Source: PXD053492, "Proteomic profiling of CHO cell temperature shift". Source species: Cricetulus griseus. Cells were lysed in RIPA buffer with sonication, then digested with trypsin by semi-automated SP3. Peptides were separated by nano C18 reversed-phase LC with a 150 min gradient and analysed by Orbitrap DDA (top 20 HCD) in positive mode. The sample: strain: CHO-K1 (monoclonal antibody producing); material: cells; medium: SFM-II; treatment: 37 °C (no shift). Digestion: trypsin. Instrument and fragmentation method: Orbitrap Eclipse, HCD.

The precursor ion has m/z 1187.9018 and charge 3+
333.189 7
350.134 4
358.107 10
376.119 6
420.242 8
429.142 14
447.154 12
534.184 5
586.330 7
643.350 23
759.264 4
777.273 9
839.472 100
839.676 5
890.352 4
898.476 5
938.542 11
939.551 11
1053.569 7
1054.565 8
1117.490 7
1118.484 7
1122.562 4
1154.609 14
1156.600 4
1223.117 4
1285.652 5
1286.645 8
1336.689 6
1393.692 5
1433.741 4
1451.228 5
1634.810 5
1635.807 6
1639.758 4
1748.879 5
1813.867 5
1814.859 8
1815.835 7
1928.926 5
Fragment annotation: nothing assigned
Putative peptide: unidentified